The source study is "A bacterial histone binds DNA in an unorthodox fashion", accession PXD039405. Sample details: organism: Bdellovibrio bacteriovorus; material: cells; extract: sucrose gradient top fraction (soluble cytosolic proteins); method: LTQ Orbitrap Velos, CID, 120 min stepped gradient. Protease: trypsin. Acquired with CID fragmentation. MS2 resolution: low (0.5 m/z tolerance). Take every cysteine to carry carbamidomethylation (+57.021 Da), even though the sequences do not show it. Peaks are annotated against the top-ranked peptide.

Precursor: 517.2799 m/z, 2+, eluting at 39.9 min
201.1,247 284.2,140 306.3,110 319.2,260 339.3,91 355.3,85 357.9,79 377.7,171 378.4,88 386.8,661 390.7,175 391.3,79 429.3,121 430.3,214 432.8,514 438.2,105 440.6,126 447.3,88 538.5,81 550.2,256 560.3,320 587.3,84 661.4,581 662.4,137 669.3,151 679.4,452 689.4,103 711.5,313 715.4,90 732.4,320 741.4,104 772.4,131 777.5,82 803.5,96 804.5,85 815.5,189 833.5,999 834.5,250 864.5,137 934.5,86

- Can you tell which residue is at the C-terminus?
  Residue: lysine (K).

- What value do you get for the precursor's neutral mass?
  1032.545 Da; that is (m/z − 1.00728) times 2.

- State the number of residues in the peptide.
  Residue count: 10.

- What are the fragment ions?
  319.2 is y3 +GDK, 447.3 is y4 +Q, 560.3 is y5 +L, 661.4 is y6 +T, 732.4 is y7 +A, 833.5 is y8 +T, 934.5 is y9 +T, 201.1 is b2 +VT, 587.3 is b6, 715.4 is b7 +Q, 772.4 is b8 +G, 429.3 is y4-H2O, 430.3 is y4-NH3, 357.9 is y7-H2O 2+, 815.5 is y8-H2O, 284.2 is b3-H2O, 355.3 is b4-H2O, 662.4 is y6 isotope, 834.5 is y8 isotope

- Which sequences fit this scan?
  VTTATLQGDK
Confidence in the match: 99%